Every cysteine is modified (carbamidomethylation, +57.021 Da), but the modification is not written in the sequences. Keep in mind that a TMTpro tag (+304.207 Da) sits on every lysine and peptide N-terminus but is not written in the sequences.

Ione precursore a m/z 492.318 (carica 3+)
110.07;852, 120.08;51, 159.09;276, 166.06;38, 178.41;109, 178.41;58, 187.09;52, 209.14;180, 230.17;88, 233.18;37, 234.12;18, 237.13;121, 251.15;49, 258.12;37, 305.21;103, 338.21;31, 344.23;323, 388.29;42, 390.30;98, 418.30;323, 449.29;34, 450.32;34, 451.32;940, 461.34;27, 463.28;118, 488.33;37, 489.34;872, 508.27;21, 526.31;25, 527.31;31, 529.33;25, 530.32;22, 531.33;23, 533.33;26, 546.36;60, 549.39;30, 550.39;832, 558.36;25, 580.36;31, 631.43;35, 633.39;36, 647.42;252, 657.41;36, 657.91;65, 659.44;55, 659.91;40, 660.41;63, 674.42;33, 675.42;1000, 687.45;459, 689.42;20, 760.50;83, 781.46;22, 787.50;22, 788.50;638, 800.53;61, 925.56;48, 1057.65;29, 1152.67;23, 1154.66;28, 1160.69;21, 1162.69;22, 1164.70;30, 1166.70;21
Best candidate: IAWIHVK (almost certain)
PTMs: only the fixed ones
Calculated mass: 1473.9317 Da
Matched intensity: 84%
Bond coverage: 6 of 6
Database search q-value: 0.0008
Protein match: V-type proton ATPase subunit C 1 (ATP6V1C1, P21283)
Location: 292-298
Protein's organism: Homo sapiens
Precursor neutral mass: 1473.932 Da
Order not fixed by the main ion series: none
Peak labels: 110.07 immonium H, 159.09 immonium W, 209.14 internal HV-CO, 237.13 internal HV, 251.15 internal IH, 258.12 internal AW, 305.21 cleaved tag, 344.23 y3++, 390.30 a1, 418.30 b1, 451.32 y1, 461.34 a2, 463.28 b5++, 489.34 b2, 508.27 internal AWIH, 529.33 y6++, 550.39 y2, 647.42 a3, 657.41 b3-H2O, 675.42 b3, 687.45 y3, 760.50 a4, 788.50 b4, 800.53 y4, 925.56 b5, 1057.65 y6

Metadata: organism=Homo sapiens. Proteins were subjected to digestion with trypsin. Tandem mass spectra were obtained on Orbitrap Fusion Lumos by means of HCD fragmentation.